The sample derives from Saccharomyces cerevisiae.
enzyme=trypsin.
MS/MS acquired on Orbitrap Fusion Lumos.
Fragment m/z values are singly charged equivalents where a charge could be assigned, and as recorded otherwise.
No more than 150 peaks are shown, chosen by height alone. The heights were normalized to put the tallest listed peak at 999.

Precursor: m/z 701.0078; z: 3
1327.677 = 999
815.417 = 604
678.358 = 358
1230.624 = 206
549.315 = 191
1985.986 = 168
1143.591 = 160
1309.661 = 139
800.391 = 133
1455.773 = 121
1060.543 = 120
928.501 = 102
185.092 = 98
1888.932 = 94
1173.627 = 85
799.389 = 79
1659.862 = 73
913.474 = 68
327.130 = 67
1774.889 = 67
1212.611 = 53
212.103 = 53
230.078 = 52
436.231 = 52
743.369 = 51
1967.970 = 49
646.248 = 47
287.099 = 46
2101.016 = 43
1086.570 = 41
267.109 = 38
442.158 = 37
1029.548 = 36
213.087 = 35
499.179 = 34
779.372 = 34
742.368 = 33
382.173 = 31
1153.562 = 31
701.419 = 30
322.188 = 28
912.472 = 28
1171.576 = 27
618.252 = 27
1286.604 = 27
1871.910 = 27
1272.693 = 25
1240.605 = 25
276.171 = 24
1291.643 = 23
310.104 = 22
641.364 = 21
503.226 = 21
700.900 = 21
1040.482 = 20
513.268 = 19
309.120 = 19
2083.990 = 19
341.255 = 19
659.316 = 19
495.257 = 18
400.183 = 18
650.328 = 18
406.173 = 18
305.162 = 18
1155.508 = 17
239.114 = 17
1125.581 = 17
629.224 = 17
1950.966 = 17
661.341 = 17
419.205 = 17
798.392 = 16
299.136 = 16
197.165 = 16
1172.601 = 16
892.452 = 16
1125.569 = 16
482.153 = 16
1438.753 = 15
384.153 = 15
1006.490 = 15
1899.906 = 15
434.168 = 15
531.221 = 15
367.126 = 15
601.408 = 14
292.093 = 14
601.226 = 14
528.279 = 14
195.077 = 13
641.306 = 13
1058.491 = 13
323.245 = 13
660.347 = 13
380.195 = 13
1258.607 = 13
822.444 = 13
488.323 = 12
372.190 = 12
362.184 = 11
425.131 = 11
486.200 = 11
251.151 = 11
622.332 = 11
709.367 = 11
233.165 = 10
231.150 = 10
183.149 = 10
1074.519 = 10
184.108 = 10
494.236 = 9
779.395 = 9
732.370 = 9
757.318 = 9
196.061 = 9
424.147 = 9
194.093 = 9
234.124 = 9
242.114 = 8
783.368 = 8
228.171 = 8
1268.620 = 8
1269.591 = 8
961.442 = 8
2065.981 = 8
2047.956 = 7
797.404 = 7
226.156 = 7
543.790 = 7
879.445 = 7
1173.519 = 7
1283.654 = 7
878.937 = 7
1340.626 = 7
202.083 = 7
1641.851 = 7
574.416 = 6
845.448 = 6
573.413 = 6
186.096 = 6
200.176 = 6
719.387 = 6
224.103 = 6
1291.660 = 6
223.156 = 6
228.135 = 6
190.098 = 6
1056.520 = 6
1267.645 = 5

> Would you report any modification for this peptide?
No modifications to list.

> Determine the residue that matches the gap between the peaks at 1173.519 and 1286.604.
Taking the difference yields 113.085, in agreement with leucine or isoleucine (L/I), residue mass 113.084.

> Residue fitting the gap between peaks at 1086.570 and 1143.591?
The two peaks differ by 57.021; this matches glycine (G), residue mass 57.021.

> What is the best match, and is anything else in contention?
  DPNDGFKPSGGTLHELNFR - 99%

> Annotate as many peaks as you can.
y12 1327.677, y6 815.417, y5 678.358, y11 1230.624, y4 549.315, y18 1985.986, y10 1143.591, y12-H2O 1309.661, y13 1455.773, y7 928.501, a2 185.092, y17 1888.932, y15 1659.862, b3 327.130, y16 1774.889, y11-H2O 1212.611, int PN 212.103, int ND 230.078, y3 436.231, y18-H2O 1967.970, b6 646.248, int NDG 287.099, precursor 2101.016, y9 1086.570, int HE 267.109, b4 442.158, y8 1029.548, b2 213.087, b5 499.179, y2 322.188, a6 618.252, b13 1286.604, y17-NH3 1871.910, int FK 276.171, b3-NH3 310.104, int PSGGTL 513.268, b3-H2O 309.120, int PNDGFK 659.316, int PSGGT 400.183, y2-NH3 305.162, b12-H2O 1155.508, int HE-CO 239.114, y10-H2O 1125.581, b6-NH3 629.224, y3-NH3 419.205, y6-NH3 798.392, a3 299.136, b5-NH3 482.153, y13-NH3 1438.753, int PNDG 384.153, int NDGF 434.168, int PNDGF 531.221, b2-H2O 195.077, y5-H2O 660.347, int LHE 380.195, a13 1258.607, int LHE-H2O 362.184, b4-NH3 425.131, int LH 251.151, int PN-CO 184.108, int HELN 494.236, b7-NH3 757.318, b4-H2O 424.147, int PSG 242.114, y6-H2O 797.404, int KP 226.156, y9 2+ 543.790, y16-H2O 2+ isotope 879.445, b12 1173.519, y16-H2O 2+ 878.937, int SGG 202.083, y15-H2O 1641.851, a2 isotope 186.096, y13-H2O 2+ 719.387, int PSG-H2O 224.103, int LH-CO 223.156, int LN 228.135

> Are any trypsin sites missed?
Missed cleavages: none.

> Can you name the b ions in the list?
b2, b3, b4, b5, b6, b12 and b13.

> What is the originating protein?
Acetyl-CoA carboxylase (ACC1, Q00955), residues 463 to 481.

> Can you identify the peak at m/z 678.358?
That's y5 at m/z 678.358, in other words the last 5 residues (ELNFR), charge 1+.